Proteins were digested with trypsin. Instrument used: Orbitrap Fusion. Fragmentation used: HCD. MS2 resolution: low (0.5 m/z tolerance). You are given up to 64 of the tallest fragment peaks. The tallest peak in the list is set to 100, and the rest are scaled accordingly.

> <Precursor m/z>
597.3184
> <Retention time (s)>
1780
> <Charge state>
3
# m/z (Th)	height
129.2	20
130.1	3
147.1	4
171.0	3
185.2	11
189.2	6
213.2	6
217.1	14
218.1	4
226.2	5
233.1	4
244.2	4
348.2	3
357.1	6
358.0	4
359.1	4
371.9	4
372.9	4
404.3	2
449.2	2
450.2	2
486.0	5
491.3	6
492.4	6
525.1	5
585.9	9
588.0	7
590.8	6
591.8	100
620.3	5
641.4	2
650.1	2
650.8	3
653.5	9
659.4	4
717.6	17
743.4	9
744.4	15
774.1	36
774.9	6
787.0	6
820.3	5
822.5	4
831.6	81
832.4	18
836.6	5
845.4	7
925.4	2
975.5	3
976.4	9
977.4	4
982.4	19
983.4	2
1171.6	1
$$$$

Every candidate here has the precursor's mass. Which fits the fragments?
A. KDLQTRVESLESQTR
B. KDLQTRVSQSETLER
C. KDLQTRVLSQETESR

A

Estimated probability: 99%
Assigned peaks: 831.6 -> y14++; 774.1 -> y13++; 717.6 -> y12++; 653.5 -> y11++; 585.9 -> b10++; 491.3 -> y4; 357.1 -> b3; 620.3 -> y5; 820.3 -> y7; 244.2 -> b2; 404.3 -> y3